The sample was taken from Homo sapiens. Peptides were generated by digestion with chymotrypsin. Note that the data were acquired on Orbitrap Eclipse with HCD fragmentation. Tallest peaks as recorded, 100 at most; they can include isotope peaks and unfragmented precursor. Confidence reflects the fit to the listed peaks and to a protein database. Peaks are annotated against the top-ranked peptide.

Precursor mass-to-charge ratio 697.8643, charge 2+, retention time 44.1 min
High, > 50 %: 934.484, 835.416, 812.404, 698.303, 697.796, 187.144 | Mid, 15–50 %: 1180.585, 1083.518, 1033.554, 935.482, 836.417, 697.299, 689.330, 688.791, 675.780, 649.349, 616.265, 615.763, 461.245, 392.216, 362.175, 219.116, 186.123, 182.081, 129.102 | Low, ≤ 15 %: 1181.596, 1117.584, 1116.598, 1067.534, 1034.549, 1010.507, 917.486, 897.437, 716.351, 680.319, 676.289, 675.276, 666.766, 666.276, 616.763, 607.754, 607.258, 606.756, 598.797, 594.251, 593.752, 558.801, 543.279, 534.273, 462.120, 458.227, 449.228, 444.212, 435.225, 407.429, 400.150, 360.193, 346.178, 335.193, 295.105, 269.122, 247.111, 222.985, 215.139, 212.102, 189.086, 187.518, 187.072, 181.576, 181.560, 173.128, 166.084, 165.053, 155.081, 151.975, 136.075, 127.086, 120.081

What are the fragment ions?
335.193 is y3 +KST, 392.216 is y4 +G, 649.349 is y7 +SGL, 835.416 is y9 +GE, 934.484 is y10 +V, 1033.554 is y11 +V, 1180.585 is y12 +M[Oxidation], 215.139 is b2 +TL, 362.175 is b3 +M[Oxidation], 461.245 is b4 +V, 189.086 is y2-H2O, 187.144 is a2, 346.178 is internal M[Oxidation]VV, 360.193 is internal LM[Oxidation]V, 836.417 is y9 iso1, 935.482 is y10 iso1, 1034.549 is y11 iso1, 1181.596 is y12 iso1

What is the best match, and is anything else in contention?
1. TLM[Oxidation]VVGESGLGKST | very strong, 99%

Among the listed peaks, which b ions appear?
b2, b3 and b4.

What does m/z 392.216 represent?
At m/z 392.216: y4, corresponding to the last 4 residues (GKST), charge 1+.

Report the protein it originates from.
Septin-2 (SEPTIN2, Q15019), residues 39 to 52; the same sequence is also encoded elsewhere (other genes: 1).

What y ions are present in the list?
y3, y4, y7, y9, y10, y11 and y12.